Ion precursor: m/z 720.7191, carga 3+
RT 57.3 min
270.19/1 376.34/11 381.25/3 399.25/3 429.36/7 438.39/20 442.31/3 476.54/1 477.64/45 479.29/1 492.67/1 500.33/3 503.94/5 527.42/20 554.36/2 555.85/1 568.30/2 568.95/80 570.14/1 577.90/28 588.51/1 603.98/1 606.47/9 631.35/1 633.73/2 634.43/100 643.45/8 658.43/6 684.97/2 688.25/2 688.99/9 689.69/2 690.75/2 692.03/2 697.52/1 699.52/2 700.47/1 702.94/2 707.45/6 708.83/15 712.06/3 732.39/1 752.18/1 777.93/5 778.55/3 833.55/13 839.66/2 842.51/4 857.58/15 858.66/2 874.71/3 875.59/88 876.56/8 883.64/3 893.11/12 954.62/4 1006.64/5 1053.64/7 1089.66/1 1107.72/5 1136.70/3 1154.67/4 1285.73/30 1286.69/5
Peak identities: 376.34 (y1); 438.39 (y6(2+)); 477.64 (y2 or b7(2+)); 503.94 (y7(2+)); 527.42 (b8(2+)); 554.36 (y8(2+)); 568.95 (b9-H2O(2+)); 577.90 (b9(2+)); 606.47 (y3); 634.43 (b10-H2O(2+)); 643.45 (b10(2+)); 658.43 (b4); 692.03 (b11(2+)); 707.45 (y4); 777.93 (b13(2+)); 778.55 (y5); 833.55 (b14-H2O(2+)); 842.51 (b14(2+)); 857.58 (y6-H2O); 858.66 (y6-H2O+i); 875.59 (y6); 876.56 (y6+i); 883.64 (b6); 893.11 (b15(2+) or y15-H2O(2+)); 954.62 (b7); 1006.64 (y7); 1053.64 (b8); 1107.72 (y8); 1136.70 (b9-H2O); 1154.67 (b9); 1285.73 (b10); 1286.69 (b10+i)
Possible peptides:
1. [TMT6plex]-QNADPQAVTMPATETK[TMT6plex], probability 0.99
Mods: a TMT 6/10/11-plex tag on the N-terminus and a TMT 6/10/11-plex tag on K16 | Precursor error: +2.6 ppm | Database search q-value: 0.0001

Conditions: The sample derives from Homo sapiens. Enzymatic digestion was performed using trypsin. The mass spectrometer used was Orbitrap Fusion Lumos, with CID as the fragmentation method. Low-resolution MS/MS; allow 0.5 m/z on fragment masses.